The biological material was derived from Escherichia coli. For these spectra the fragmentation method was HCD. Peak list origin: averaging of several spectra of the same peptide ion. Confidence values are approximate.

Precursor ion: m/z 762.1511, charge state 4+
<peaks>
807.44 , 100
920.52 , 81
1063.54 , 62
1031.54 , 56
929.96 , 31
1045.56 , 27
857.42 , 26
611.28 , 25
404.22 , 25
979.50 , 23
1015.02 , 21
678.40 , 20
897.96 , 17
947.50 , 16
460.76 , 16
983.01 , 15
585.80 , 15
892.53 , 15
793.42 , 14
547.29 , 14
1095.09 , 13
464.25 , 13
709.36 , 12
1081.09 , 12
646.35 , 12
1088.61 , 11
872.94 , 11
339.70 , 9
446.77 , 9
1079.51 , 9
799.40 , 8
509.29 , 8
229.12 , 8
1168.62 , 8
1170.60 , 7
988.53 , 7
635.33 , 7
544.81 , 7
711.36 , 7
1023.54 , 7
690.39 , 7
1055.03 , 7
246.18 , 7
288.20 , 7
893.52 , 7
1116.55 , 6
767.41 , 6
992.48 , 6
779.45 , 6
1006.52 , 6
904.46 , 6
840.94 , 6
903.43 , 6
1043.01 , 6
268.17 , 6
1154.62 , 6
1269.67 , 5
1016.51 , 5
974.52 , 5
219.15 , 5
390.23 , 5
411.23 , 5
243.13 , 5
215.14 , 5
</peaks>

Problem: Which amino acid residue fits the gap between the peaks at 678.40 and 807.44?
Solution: With a residue mass of 129.04, glutamate (E) matches the gap of 129.04.

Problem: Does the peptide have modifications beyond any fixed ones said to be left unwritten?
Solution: Yes, as follows: oxidation on M22.

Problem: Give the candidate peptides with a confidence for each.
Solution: PIRVPDELPAVNFLREENVFVM[+15.9949]TTSR - 0.99

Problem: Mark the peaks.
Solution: 464.25 = y(4), 611.28 = y(5), 857.42 = y(7), 799.40 = y(13)^2, 872.94 = y(14)^2, 929.96 = y(15)^2, 979.50 = y(16)^2, 1015.02 = y(17)^2, 1063.54 = y(18)^2, 709.36 = y(18)^3, 678.40 = b(6), 339.70 = b(6)^2, 807.44 = b(7), 404.22 = b(7)^2, 920.52 = b(8), 460.76 = b(8)^2, 509.29 = b(9)^2, 1088.61 = b(10), 544.81 = b(10)^2, 988.53 = b(17)^2, 1045.56 = b(18)^2, 1095.09 = b(19)^2, 1168.62 = b(20)^2, 547.29 = y(5)-CH4SO, 646.35 = y(6)-CH4SO, 793.42 = y(7)-CH4SO, 767.41 = y(13)-CH4SO^2, 840.94 = y(14)-CH4SO^2, 897.96 = y(15)-CH4SO^2, 947.50 = y(16)-CH4SO^2, 983.01 = y(17)-CH4SO^2, 1031.54 = y(18)-CH4SO^2, 1055.03 = y(18)-NH3^2, 779.45 = a(7), 892.53 = a(8), 215.14 = int(EL-CO), 243.13 = int(EL), 268.17 = int(PAV), 411.23 = int(ELPA), 893.52 = a(8) isotope

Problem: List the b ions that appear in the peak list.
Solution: b6, b7, b8, b9, b10, b17, b18, b19 and b20.

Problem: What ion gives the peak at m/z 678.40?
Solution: m/z 678.40 is assigned as b(6), that is, the first 6 residues (PIRVPD), charge 1+.